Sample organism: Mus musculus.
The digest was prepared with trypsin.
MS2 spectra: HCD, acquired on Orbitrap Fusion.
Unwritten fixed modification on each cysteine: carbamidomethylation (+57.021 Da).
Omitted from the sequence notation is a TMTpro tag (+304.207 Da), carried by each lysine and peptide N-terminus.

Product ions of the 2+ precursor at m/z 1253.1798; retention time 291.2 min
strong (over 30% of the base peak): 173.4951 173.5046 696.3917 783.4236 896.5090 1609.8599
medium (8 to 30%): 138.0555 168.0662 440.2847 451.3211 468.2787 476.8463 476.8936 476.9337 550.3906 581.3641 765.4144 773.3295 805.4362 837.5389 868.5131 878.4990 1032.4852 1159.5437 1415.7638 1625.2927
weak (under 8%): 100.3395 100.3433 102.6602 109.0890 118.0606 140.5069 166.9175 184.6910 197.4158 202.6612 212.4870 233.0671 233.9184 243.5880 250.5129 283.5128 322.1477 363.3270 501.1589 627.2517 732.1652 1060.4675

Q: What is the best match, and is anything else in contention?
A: YLDSIPPGQFMDSSLVK (very high, 99%)

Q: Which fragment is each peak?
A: 451.32 y1, 550.39 y2, 837.54 y5, 1415.76 y10, 1609.86 y12, 805.44 y12²⁺, 468.28 b1, 581.36 b2, 696.39 b3, 783.42 b4, 896.51 b5, 765.41 b4-H2O, 878.50 b5-H2O, 440.28 a1, 868.51 a5

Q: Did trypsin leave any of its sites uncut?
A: It has none.